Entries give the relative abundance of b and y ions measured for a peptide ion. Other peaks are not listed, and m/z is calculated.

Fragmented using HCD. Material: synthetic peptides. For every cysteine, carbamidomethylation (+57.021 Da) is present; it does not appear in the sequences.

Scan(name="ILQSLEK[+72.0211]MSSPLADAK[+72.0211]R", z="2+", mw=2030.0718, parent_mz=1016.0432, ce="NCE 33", x=[175.12,227.18,355.23,375.24,446.27,561.30,632.34,842.47,929.51,1016.54,1147.58,1347.69,1476.74,1589.82,1676.85], RelativeIntensity=[31,17,10,7,53,14,12,88,34,100,66,47,43,14,25], assignment=["y1+","b2+","b3+","y2+","y3+","y4+","y5+","y7+","y8+","y9+","y10+","y11+","y12+","y13+","y14+"])

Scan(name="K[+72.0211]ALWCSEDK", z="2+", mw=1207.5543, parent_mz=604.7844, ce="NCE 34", x=[147.11,262.14,272.16,385.24,391.18,478.21,571.32], RelativeIntensity=[24,36,95,100,9,60,7], assignment=["y1+","y2+","b2+","b3+","y3+","y4+","b4+"])

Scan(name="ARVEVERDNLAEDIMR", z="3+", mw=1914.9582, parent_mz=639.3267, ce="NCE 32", x=[175.12,228.15,306.16,419.24,420.74,456.26,478.25,534.27,535.27,538.76,555.32,616.81,627.33,663.31,681.33,684.37,691.85,730.86,734.35,749.37,795.38,805.91,840.47,844.92,847.43,871.43,961.48,1076.50], RelativeIntensity=[59,13,7,51,8,10,22,11,6,5,2,13,4,10,4,9,10,6,6,100,7,12,1,15,5,19,10,3], assignment=["y1+","b2+","y2+","y3+","b7++","b4+","b8++","y4+","b9++","y9++","b5+","y10++","b11++","y5+","y11++","b6+","b12++","y12++","y6+","b13++","y13++","b14++","b7+","y14++","y7+","b15++","y8+","y9+"])

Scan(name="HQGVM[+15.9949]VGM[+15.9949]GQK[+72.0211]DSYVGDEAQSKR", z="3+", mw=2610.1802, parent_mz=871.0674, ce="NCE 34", x=[175.12,266.12,323.15,422.21,569.25,589.34,620.30,629.29,668.32,718.38,725.34,833.41,870.41,872.38,890.43,989.50,1057.46,1152.56,1239.60,1354.62,1554.74], RelativeIntensity=[26,14,6,11,16,16,6,6,16,24,12,11,100,11,98,58,19,18,37,25,10], assignment=["y1+","b2+","b3+","b4+","b5+","y5+","y11++","b11++","b6+","y6+","b7+","y7+","y15++","b8+","y8+","y9+","b10+","y10+","y11+","y12+","y13+"])

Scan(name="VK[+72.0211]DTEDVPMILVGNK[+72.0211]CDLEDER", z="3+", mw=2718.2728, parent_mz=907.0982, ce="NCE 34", x=[175.12,300.19,304.16,415.22,419.19,430.21,478.73,516.27,544.25,548.23,600.79,645.31,661.32,760.34,776.34,859.40,956.46,1087.50,1200.58,1307.55,1313.67], RelativeIntensity=[35,23,92,13,22,4,39,3,11,15,4,6,33,49,26,100,6,29,11,29,4], assignment=["y1+","b2+","y2+","b3+","y3+","b7++","b8++","b4+","b9++","y4+","b10++","b5+","y5+","b6+","y6+","b7+","b8+","b9+","b10+","y10+","b11+"])